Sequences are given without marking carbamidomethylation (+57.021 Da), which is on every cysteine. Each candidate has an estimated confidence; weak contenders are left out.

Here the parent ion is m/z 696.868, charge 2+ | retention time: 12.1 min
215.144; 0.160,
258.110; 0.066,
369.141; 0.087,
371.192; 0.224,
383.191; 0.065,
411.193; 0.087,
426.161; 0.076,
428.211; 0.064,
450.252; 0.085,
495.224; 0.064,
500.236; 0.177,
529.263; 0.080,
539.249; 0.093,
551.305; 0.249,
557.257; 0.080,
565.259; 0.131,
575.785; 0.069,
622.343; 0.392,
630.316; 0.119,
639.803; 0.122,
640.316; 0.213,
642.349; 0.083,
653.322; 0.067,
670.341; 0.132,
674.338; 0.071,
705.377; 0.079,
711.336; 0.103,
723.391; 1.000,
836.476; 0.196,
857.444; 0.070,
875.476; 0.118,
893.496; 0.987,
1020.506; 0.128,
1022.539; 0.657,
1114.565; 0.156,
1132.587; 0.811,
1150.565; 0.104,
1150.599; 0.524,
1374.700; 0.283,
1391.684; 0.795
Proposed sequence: LEQEGLTATTTTK - confident
Mods: none
Backbone bonds with an ion: 9 of 12
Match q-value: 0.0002
Neutral mass: 1391.721 Da
Identified fragments: y4 at 450.252, y5 at 551.305, y6 at 622.343, y7 at 723.391, y8 at 836.476, y9 at 893.496, y10 at 1022.539, y11 at 1150.599, y12 2+ at 640.316, b3 at 371.192, b4 at 500.236, b5 at 557.257, b6 at 670.341, y7-H2O at 705.377, y9-H2O at 875.476, y11-H2O at 1132.587, b5-H2O at 539.249, b6-NH3 at 653.322, a5 at 529.263, a6 at 642.349, int EQ at 258.110

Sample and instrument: The protease used was trypsin. Tandem mass spectra were obtained on timsTOF Pro.